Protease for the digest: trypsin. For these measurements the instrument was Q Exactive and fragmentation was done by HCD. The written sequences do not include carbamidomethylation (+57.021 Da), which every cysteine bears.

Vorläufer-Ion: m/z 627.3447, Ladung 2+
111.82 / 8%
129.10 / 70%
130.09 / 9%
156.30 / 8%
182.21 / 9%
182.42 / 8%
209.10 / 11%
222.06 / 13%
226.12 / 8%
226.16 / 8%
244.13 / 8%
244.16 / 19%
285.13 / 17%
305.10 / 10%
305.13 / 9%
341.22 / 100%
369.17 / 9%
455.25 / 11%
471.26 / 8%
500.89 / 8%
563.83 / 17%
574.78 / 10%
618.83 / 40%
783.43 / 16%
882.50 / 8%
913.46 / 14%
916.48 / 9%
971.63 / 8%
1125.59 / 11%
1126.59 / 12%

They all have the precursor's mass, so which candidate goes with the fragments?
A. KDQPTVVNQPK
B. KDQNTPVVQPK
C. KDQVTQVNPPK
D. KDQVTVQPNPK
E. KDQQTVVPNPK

C - KDQVTQVNPPK. b and y ions with a match: 4 for A, 4 for B, 8 for C, 6 for D and 4 for E.

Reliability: 99%
Fragment annotation: 244.16: y2; 341.22: y3; 783.43: y7; 882.50: y8; 1125.59: y10; 244.13: b2; 471.26: b4; 913.46: b8; 129.10: y1-H2O; 130.09: y1-NH3; 226.16: y2-H2O; 226.12: b2-H2O; 618.83: prec-NH3^2; 1126.59: y10 isotope